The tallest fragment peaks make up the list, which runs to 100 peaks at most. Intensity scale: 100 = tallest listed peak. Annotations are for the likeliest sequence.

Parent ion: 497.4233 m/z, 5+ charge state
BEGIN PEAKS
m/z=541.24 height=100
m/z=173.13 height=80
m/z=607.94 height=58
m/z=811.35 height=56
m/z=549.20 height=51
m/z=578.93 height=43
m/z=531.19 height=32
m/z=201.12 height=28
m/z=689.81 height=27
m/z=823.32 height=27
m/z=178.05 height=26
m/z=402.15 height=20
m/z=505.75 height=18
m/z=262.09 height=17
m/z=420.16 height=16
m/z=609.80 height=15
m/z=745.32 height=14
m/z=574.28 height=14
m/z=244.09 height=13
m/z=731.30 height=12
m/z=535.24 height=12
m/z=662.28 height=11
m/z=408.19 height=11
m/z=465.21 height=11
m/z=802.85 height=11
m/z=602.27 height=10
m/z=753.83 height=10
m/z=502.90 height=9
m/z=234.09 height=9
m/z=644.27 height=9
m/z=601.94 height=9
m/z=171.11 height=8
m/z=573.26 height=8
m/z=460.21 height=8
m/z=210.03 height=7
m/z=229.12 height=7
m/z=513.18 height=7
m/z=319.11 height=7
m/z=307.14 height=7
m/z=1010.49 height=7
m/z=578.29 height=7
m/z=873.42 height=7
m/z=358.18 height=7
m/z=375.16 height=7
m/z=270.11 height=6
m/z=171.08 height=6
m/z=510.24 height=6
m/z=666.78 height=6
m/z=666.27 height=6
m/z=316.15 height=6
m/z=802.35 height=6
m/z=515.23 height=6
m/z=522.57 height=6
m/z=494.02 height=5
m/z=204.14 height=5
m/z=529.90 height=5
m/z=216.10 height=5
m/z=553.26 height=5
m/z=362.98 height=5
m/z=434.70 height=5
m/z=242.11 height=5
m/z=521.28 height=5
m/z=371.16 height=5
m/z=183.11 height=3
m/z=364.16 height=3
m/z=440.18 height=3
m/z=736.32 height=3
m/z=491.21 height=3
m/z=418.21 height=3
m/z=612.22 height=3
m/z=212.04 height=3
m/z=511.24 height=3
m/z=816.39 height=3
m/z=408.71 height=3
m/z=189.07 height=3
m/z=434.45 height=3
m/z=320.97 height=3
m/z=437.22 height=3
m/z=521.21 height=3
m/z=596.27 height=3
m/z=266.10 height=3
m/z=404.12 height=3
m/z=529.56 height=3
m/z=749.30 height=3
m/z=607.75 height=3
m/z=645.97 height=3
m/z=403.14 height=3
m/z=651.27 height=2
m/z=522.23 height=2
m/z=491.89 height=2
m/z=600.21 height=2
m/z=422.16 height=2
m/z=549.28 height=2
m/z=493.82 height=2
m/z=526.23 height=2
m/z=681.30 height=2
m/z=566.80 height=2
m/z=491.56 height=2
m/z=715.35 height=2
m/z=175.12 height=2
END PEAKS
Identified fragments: [(541.24, "y_13+++"), (173.13, "int LS-CO"), (607.94, "y_15+++"), (811.35, "y_13++"), (549.20, "b_5"), (578.93, "y_14+++"), (531.19, "b_5-H2O"), (201.12, "int LS"), (689.81, "y_11++"), (402.15, "b_4-H2O"), (505.75, "y_8++"), (262.09, "b_2"), (420.16, "b_4"), (609.80, "y_10++"), (745.32, "y_12-NH3++"), (574.28, "y_9++"), (244.09, "int DQ"), (731.30, "b_7-H2O"), (662.28, "b_6"), (408.19, "y_3"), (802.85, "y_13-NH3++"), (753.83, "y_12++"), (502.90, "y_12+++"), (234.09, "a_2"), (644.27, "b_6-H2O"), (460.21, "y_11+++"), (229.12, "int LD"), (319.11, "b_3"), (307.14, "y_2"), (1010.49, "y_8"), (873.42, "y_7"), (358.18, "y_5++"), (316.15, "int SLD"), (802.35, "y_13-H2O++"), (494.02, "parent-NH3^5"), (216.10, "int DQ-CO"), (521.28, "y_4"), (183.11, "int LS-H2O"), (408.71, "y_6++"), (437.22, "y_7++"), (521.21, "a_5"), (404.12, "int DQC[Carbamidomethyl]"), (493.82, "parent-H2O^5"), (681.30, "y_11-NH3++"), (715.35, "y_5")]
Call: C[Carbamidomethyl]TGTELSLDQC[Carbamidomethyl]AHHGTH[Carbamidomethyl]ITC[Carbamidomethyl]K, leaning, 70%

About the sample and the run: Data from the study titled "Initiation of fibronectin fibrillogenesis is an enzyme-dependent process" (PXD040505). Sample species: Homo sapiens. The study asks whether fibronectin fibril formation starts with an enzyme-dependent step before force transmission, namely fibronectin oxidation by lysyl oxidase family members. Mass spectrometry was used to detect oxidation of lysine residues on fibronectin. Protein digestion was performed with trypsin. Ion dissociation was performed by HCD.